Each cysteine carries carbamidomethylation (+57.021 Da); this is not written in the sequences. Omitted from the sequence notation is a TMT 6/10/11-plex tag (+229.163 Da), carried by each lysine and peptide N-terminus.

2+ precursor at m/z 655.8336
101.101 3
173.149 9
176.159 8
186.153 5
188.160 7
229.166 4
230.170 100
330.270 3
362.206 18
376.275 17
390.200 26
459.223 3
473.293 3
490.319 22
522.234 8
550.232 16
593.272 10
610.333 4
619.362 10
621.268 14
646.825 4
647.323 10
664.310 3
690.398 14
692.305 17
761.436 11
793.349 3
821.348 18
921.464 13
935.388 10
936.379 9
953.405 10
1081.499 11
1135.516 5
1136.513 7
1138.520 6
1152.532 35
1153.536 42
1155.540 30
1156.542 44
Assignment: CCAAENK (firm, 99%)
Molecular formula: C47[13C]8H93N13[15N]2O17S2
Intensity explained: 59%
Backbone bonds with an ion: 6 of 6
Source protein: Albumin (ALB, P49822)
Residues: 582-588
Taxon: Canis lupus
Precursor neutral mass: 1309.653 Da
Annotated peaks:
- y1, 376.275
- y2, 490.319
- y3, 619.362
- y4, 690.398
- y5, 761.436
- y6, 921.464
- b1, 390.200
- b2, 550.232
- b3, 621.268
- b4, 692.305
- b5, 821.348
- b6, 935.388
- y2-NH3, 473.293
- a1, 362.206
- a2, 522.234
- a3, 593.272
- a4, 664.310
- a5, 793.349
- p-H2O 2+, 646.825
- p-NH3 2+, 647.323
- whole tag, 230.170

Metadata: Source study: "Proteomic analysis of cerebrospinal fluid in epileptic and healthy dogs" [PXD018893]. The sample comes from Canis lupus familiaris. Sample details: material: cerebrospinal fluid. The sample was digested using trypsin. Mass spectrometer used: Q Exactive Plus.